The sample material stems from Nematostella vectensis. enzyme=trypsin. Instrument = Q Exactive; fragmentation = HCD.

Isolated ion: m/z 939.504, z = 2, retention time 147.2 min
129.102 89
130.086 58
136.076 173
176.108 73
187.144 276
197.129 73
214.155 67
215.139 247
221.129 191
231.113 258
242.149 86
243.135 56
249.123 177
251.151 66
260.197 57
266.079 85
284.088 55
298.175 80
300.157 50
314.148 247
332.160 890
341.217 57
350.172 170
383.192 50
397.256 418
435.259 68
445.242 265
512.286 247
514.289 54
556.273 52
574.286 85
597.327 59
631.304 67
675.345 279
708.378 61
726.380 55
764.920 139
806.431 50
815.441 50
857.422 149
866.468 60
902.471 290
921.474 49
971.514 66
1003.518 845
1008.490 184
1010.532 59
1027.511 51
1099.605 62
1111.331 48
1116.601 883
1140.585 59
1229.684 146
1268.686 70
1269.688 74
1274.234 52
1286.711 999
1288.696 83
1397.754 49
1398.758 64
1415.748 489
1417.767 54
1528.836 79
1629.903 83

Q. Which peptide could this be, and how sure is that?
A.
- FTTLEGLLTNIYDHLK (0.99)

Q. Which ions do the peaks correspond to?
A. 129.102 (y1-H2O); 130.086 (y1-NH3); 136.076 (immonium Y); 187.144 (TL-CO internal); 197.129 (TL-H2O internal); 215.139 (TL internal); 221.129 (a2); 231.113 (b2-H2O); 243.135 (LE internal); 249.123 (b2); 251.151 (HL internal); 260.197 (y2); 300.157 (LEG internal); 332.160 (b3-H2O); 350.172 (b3); 397.256 (y3); 445.242 (b4-H2O); 512.286 (y4); 574.286 (b5-H2O); 631.304 (b6-H2O); 675.345 (y5); 708.378 (y12^2+); 764.920 (y13^2+); 806.431 (y14-H2O^2+); 815.441 (y14^2+); 902.471 (y7); 1003.518 (y8); 1116.601 (y9); 1229.684 (y10); 1268.686 (y11-H2O); 1269.688 (y11-NH3); 1286.711 (y11); 1397.754 (y12-H2O); 1398.758 (y12-H2O iso1); 1415.748 (y12); 1528.836 (y13)